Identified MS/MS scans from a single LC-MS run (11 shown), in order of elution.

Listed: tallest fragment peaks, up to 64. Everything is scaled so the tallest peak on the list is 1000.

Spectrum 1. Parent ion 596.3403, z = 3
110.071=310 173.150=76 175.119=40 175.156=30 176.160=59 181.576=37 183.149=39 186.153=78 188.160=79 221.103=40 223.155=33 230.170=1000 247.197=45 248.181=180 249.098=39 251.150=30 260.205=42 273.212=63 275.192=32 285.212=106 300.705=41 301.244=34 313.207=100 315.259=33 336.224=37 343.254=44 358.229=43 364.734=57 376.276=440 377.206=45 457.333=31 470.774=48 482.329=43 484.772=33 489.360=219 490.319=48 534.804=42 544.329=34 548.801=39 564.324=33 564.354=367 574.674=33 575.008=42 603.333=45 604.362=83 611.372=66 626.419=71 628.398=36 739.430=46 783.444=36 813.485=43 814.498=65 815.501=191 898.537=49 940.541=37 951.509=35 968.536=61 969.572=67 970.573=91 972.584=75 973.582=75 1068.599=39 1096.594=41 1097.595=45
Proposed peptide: [+229.1629]-LREQM[+15.9949]EQHLK[+229.1629] at M+1
Confidence in the match: 99%
Share of listed intensity explained: 46%
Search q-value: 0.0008
Protein match: Medium-chain acyl-CoA ligase ACSF2, mitochondrial (Acsf2, Q8VCW8)
Precursor neutral mass: 1785.999 Da (M+1 peak)
Peak labels: 110.071 [imm. H], 230.170 [cleaved tag], 315.259 [a1], 343.254 [b1], 376.276 [y1], 482.329 [b2-NH3], 489.360 [y2], 574.674 [parent-CH4SO^3], 575.008 [parent-CH4SO^3 13C], 611.372 [b3-NH3], 626.419 [y3], 628.398 [b3], 739.430 [b4-NH3], 968.536 [b6-CH4SO], 1096.594 [b7-CH4SO], 1097.595 [b7-CH4SO 13C]

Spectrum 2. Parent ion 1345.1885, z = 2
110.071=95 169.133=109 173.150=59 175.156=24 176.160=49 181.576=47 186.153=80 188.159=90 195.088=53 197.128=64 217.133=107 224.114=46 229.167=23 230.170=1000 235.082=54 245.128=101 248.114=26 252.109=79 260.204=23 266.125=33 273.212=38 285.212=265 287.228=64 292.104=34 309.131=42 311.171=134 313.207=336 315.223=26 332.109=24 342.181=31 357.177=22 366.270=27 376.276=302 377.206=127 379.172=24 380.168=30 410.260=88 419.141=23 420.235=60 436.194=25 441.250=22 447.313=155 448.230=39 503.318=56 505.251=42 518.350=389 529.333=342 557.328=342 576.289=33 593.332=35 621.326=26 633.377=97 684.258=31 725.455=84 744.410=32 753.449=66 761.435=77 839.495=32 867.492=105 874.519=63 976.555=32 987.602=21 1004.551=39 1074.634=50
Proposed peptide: [+229.1629]-M[+15.9949]PFPVNHGASSEDSLLQDAAK[+229.1629] at M+1
Confidence in the match: 99%
Share of listed intensity explained: 59%
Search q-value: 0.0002
Protein match: Ubiquitin carboxyl-terminal hydrolase isozyme L1 (Uchl1, Q9R0P9)
Precursor neutral mass: 2688.362 Da (M+1 peak)
Peak labels: 110.071 [imm. H], 230.170 [cleaved tag], 266.125 [HGA internal], 309.131 [NHG internal], 311.171 [PVN internal], 332.109 [SED internal], 342.181 [PFP internal], 357.177 [LQD internal], 376.276 [y1], 377.206 [b1], 380.168 [NHGA internal], 410.260 [b2-CH4SO], 419.141 [SSED internal], 441.250 [PFPV internal], 447.313 [y2], 448.230 [PVNH internal], 505.251 [PVNHG internal], 518.350 [y3], 557.328 [b3-CH4SO], 576.289 [PVNHGA internal], 593.332 [a3], 621.326 [b3], 633.377 [y4], 744.410 [y5-NH3], 753.449 [b5-CH4SO], 761.435 [y5], 867.492 [b6-CH4SO], 874.519 [y6], 987.602 [y7], 1004.551 [b7-CH4SO], 1074.634 [y8]

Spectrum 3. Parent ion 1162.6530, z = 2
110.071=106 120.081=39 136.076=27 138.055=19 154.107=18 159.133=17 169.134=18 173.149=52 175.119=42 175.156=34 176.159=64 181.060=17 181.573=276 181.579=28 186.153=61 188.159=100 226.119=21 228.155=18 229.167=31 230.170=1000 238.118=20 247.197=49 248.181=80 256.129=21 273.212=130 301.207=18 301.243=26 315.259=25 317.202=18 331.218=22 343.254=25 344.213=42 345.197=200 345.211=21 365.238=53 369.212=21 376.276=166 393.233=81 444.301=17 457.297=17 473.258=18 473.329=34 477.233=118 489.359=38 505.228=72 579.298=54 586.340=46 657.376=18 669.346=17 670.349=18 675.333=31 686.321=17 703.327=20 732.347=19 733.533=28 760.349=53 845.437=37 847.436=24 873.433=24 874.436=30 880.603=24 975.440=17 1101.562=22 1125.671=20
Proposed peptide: [+229.1629]-DC[+57.0215]PTGILNVDEFK[+229.1629]K[+229.1629] at M+1
Confidence in the match: 99%
Share of listed intensity explained: 48%
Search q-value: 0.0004
Protein match: Neuron-specific calcium-binding protein hippocalcin (Hpca, P84075)
Precursor neutral mass: 2323.291 Da (M+1 peak)
Peak labels: 120.081 [imm. F], 230.170 [cleaved tag], 317.202 [a1], 345.197 [b1], 376.276 [y1], 477.233 [a2], 505.228 [b2], 675.333 [a4], 703.327 [b4], 733.533 [y2], 760.349 [b5], 845.437 [a6], 873.433 [b6], 874.436 [b6 13C], 880.603 [y3]

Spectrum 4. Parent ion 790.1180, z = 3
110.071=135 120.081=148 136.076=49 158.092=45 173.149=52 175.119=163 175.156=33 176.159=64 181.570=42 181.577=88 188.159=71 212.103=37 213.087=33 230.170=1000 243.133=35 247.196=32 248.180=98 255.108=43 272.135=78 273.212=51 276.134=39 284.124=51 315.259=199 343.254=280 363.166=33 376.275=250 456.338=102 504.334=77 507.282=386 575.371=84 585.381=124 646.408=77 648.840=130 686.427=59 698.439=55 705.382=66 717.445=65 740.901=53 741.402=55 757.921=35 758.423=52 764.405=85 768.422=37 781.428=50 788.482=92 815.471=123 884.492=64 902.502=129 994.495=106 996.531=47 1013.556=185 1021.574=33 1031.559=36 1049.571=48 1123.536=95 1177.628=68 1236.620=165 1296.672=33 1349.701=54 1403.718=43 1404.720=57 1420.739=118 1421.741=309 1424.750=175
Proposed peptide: [+229.1629]-LRDGNLDPGELAVAAAAQK[+229.1629] at M+1
Confidence in the match: 99%
Share of listed intensity explained: 48%
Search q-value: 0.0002
Protein match: Valine--tRNA ligase, mitochondrial (Vars2, Q3U2A8)
Precursor neutral mass: 2367.332 Da (M+1 peak)
Peak labels: 230.170 [cleaved tag], 284.124 [PGE internal], 315.259 [a1], 343.254 [b1], 376.275 [y1], 504.334 [y2], 507.282 [b7^2], 575.371 [y3], 646.408 [y4], 648.840 [b10^2], 705.382 [b11^2], 717.445 [y5], 740.901 [b12^2], 741.402 [b12^2 13C], 768.422 [b5-NH3], 781.428 [b13-H2O^2], 788.482 [y6], 996.531 [b18^2], 1013.556 [b7], 1296.672 [b10]

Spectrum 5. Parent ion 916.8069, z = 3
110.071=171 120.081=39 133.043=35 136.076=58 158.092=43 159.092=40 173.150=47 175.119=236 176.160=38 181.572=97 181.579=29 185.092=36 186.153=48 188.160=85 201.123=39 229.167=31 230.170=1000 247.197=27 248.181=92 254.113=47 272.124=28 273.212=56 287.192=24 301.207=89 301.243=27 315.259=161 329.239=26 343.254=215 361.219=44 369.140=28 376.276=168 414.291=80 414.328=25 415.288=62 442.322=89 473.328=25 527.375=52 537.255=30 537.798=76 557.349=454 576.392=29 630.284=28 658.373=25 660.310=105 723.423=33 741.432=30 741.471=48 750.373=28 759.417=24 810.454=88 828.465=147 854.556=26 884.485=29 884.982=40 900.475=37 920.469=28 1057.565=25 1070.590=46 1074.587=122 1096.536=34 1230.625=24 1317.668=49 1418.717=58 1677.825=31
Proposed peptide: [+229.1629]-IVDPSSIEC[+57.0215]VTGADGK[+229.1629]PSWDR at M+1
Confidence in the match: 99%
Share of listed intensity explained: 65%
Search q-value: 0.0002
Protein match: CUB and sushi domain-containing protein 1 (Csmd1, Q923L3)
Precursor neutral mass: 2747.399 Da (M+1 peak)
Peak labels: 133.043 [imm. C(cam)], 158.092 [y1-NH3], 159.092 [imm. W], 175.119 [y1], 185.092 [PS internal], 201.123 [SI internal], 230.170 [cleaved tag], 254.113 [PSS-H2O internal], 272.124 [PSS internal], 315.259 [a1], 343.254 [b1], 414.328 [a2], 415.288 [GK[+229.1629] internal], 442.322 [b2], 537.798 [y7^2], 557.349 [b3], 660.310 [y5], 723.423 [b5-H2O], 741.432 [b5], 810.454 [b6-H2O], 828.465 [b6], 1057.565 [y7-NH3], 1070.590 [b8], 1074.587 [y7], 1230.625 [b9], 1317.668 [y10], 1418.717 [y11], 1677.825 [y13]

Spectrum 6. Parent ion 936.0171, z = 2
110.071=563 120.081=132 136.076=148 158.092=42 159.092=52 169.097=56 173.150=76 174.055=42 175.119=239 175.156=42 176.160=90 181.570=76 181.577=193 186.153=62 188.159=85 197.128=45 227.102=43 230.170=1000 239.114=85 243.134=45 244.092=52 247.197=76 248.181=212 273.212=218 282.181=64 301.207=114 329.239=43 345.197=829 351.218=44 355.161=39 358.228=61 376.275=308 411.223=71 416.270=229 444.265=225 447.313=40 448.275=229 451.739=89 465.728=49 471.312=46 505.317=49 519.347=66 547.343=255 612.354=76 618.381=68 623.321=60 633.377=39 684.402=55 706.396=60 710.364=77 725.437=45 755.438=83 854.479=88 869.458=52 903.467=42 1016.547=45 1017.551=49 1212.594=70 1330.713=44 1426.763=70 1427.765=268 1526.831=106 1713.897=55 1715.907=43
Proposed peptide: [+229.1629]-DVPALEITHTFLER at M+1
Confidence in the match: 99%
Share of listed intensity explained: 51%
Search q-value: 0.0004
Protein match: Amine oxidase [flavin-containing] A (Maoa, Q64133)
Precursor neutral mass: 1870.020 Da (M+1 peak)
Peak labels: 110.071 [imm. H], 120.081 [imm. F], 158.092 [y1-NH3], 175.119 [y1], 230.170 [cleaved tag], 282.181 [PAL internal], 345.197 [b1], 411.223 [PALE internal], 416.270 [a2], 444.265 [b2], 612.354 [b4], 725.437 [b5], 854.479 [b6], 903.467 [y7], 1016.547 [y8], 1017.551 [y8 13C], 1426.763 [y12], 1427.765 [y12 13C]

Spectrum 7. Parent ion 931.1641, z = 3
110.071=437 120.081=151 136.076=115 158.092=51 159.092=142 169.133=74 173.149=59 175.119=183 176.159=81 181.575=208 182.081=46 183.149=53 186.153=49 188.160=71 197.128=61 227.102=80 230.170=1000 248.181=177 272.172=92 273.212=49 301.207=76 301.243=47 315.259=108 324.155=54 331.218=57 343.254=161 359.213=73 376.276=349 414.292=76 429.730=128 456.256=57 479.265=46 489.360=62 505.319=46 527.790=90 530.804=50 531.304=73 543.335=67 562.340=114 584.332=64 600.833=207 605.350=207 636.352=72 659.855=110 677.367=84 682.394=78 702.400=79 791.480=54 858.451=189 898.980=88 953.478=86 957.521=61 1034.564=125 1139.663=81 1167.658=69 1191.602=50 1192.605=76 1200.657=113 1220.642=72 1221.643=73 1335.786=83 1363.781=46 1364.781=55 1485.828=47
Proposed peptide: [+229.1629]-WERLTVADALEPVQFEDGEK[+229.1629] at M+1
Confidence in the match: 90%
Share of listed intensity explained: 33%
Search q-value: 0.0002
Protein match: cAMP-dependent protein kinase type I-beta regulatory subunit (Prkar1b, P12849)
Precursor neutral mass: 2790.470 Da (M+1 peak)
Peak labels: 120.081 [imm. F], 159.092 [imm. W], 230.170 [cleaved tag], 376.276 [y1], 505.319 [y2], 562.340 [y3], 600.833 [b8^2], 636.352 [b9^2], 677.367 [y4], 953.478 [y6], 1200.657 [b8]

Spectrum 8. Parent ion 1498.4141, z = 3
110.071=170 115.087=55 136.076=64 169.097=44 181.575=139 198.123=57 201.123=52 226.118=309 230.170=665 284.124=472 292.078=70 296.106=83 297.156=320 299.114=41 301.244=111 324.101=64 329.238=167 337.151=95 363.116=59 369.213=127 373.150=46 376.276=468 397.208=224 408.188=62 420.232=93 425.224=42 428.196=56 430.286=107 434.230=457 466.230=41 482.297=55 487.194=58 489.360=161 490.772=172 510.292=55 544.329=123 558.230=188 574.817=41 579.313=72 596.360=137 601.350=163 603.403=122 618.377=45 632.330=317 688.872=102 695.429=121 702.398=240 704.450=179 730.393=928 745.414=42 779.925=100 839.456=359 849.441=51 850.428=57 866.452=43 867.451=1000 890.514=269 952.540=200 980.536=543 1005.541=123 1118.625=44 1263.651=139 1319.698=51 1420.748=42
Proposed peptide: [+229.1629]-VTNGEHLPADLLSLSSSEPQAMC[+57.0215]YIETSNLDGETNLK[+229.1629] at M+1
Confidence in the match: 99%
Share of listed intensity explained: 87%
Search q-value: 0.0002
Protein match: Phospholipid-transporting ATPase IA (Atp8a1, P70704)
Precursor neutral mass: 4492.220 Da (M+1 peak)
Peak labels: 110.071 [imm. H], 136.076 [imm. Y], 169.097 [PA internal], 198.123 [PQ-CO internal], 201.123 [LS internal], 226.118 [PQ internal], 230.170 [cleaved tag], 284.124 [PAD internal], 292.078 [MC[+57.0215] internal], 296.106 [C[+57.0215]Y-CO internal], 297.156 [PQA internal], 301.244 [a1], 324.101 [C[+57.0215]Y internal], 329.238 [b1], 363.116 [AMC[+57.0215] internal], 376.276 [y1], 397.208 [LPAD internal], 425.224 [b6-H2O^2], 428.196 [PQAM internal], 430.286 [b2], 434.230 [b6^2], 489.360 [y2], 490.772 [b7^2], 510.292 [PADLL internal], 544.329 [b3], 574.817 [b9^2], 601.350 [b4], 603.403 [y3], 632.330 [b10^2], 688.872 [b11^2], 702.398 [a5], 704.450 [y4], 730.393 [b5], 745.414 [b12^2], 779.925 [b13-H2O^2], 839.456 [a6], 849.441 [b6-H2O], 850.428 [b6-NH3], 867.451 [b6], 890.514 [y6], 952.540 [a7], 980.536 [b7], 1005.541 [y7], 1118.625 [y8], 1263.651 [b10], 1319.698 [y10], 1420.748 [y11]

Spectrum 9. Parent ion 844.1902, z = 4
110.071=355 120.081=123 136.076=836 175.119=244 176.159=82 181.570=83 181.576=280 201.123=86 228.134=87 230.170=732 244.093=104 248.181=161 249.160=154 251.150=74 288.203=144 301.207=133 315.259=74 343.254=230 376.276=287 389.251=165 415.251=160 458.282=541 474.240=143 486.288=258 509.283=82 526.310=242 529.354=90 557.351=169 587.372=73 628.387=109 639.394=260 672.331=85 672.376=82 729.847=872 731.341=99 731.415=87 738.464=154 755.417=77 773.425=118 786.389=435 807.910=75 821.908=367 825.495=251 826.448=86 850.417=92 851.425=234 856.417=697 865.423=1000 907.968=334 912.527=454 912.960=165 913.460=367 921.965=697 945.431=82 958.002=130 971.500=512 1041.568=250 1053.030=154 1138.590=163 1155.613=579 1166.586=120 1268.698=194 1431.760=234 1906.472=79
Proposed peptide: [+229.1629]-ANAPSC[+57.0215]DRLEDLASLVYLNESSVLHTLR at M+1
Confidence in the match: 99%
Share of listed intensity explained: 74%
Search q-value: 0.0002
Protein match: Unconventional myosin-XVIIIa (Myo18a, Q9JMH9)
Precursor neutral mass: 3372.732 Da (M+1 peak)
Peak labels: 110.071 [imm. H], 136.076 [imm. Y], 175.119 [y1], 201.123 [SL internal], 228.134 [LN internal], 230.170 [cleaved tag], 244.093 [NE internal], 251.150 [LH internal], 288.203 [y2], 301.207 [b1], 389.251 [y3], 415.251 [b2], 486.288 [b3], 509.283 [y4-NH3], 526.310 [y4], 639.394 [y5], 672.331 [b10^2], 729.847 [b11^2], 738.464 [y6], 786.389 [b12^2], 821.908 [b13^2], 825.495 [y7], 856.417 [b14-H2O^2], 865.423 [b14^2], 912.527 [y8], 912.960 [b15-H2O^2], 913.460 [b15-NH3^2], 921.965 [b15^2], 945.431 [b7], 971.500 [b16^2], 1041.568 [y9], 1053.030 [b17^2], 1138.590 [y10-NH3], 1155.613 [y10], 1166.586 [b19^2], 1268.698 [y11], 1431.760 [y12]

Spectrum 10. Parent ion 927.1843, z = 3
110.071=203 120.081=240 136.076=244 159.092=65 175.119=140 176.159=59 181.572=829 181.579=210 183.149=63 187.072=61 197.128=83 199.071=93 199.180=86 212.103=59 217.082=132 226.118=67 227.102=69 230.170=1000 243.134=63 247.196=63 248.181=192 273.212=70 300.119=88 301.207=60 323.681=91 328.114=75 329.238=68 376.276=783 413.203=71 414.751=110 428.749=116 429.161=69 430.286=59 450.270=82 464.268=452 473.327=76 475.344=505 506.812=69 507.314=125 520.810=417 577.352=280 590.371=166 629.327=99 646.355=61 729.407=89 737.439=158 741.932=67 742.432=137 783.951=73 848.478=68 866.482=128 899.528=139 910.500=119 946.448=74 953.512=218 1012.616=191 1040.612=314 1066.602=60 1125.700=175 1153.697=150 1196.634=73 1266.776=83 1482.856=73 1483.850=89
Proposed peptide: [+229.1629]-RMEPIAIIITDTEISEFDVK[+229.1629] at M+1
Confidence in the match: 99%
Share of listed intensity explained: 63%
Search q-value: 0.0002
Protein match: A-kinase anchor protein 5 (Akap5, D3YVF0)
Precursor neutral mass: 2778.531 Da (M+1 peak)
Peak labels: 120.081 [imm. F], 199.071 [TD-H2O internal], 217.082 [TD internal], 227.102 [EP internal], 230.170 [cleaved tag], 243.134 [EI internal], 323.681 [b3^2], 376.276 [y1], 428.749 [b5^2], 464.268 [b6^2], 475.344 [y2], 520.810 [b7^2], 577.352 [b8^2], 590.371 [y3], 629.327 [b3-NH3], 646.355 [b3], 737.439 [y4], 741.932 [b11^2], 742.432 [b11^2 13C], 848.478 [y5-H2O], 866.482 [y5], 910.500 [b6-NH3], 953.512 [y6], 1012.616 [a7], 1040.612 [b7], 1066.602 [y7], 1125.700 [a8], 1153.697 [b8], 1266.776 [b9], 1482.856 [b11], 1483.850 [b11 13C]

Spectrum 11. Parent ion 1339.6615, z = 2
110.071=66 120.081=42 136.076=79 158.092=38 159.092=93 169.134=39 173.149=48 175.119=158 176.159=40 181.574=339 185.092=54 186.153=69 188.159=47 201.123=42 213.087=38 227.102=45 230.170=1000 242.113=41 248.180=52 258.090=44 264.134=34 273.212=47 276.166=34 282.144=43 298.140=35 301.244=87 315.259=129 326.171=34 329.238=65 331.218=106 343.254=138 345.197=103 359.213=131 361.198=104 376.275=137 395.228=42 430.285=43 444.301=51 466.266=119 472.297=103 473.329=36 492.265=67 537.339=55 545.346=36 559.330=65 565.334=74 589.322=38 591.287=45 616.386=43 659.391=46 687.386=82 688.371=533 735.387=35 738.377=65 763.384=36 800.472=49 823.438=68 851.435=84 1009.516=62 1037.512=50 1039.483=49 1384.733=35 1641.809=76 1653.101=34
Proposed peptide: [+229.1629]-IETDYWPC[+57.0215]PPSLAVVETEWR at M+1
Confidence in the match: 90%
Share of listed intensity explained: 55%
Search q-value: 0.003
Protein match: Dematin (Dmtn, Q9WV69)
Precursor neutral mass: 2677.308 Da (M+1 peak)
Peak labels: 136.076 [imm. Y], 158.092 [y1-NH3], 159.092 [imm. W], 175.119 [y1], 230.170 [cleaved tag], 264.134 [PPS-H2O internal], 282.144 [PPS internal], 315.259 [a1], 343.254 [b1], 361.198 [y2], 395.228 [PPSL internal], 444.301 [a2], 466.266 [PPSLA internal], 472.297 [b2], 545.346 [a3], 565.334 [PPSLAV internal], 591.287 [y4], 688.371 [b4], 763.384 [y13-H2O^2], 823.438 [a5], 851.435 [b5], 1009.516 [a6], 1037.512 [b6]

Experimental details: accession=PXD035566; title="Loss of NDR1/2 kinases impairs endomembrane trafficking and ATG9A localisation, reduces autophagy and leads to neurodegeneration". The analysed material came from Mus musculus. Experimental condition: strain: C57BL/6J background; material: hippocampus; time: postnatal day 20; extract: total proteome (phospho-enrichment flow-through), high-pH reversed-phase fraction; tmt mix: 5 control and 5 Ndr1/2 double knockout hippocampi; fraction: high-pH fraction 4. Proteins were proteolysed with trypsin. Peptides were fragmented with HCD and the spectra were recorded on Orbitrap Eclipse.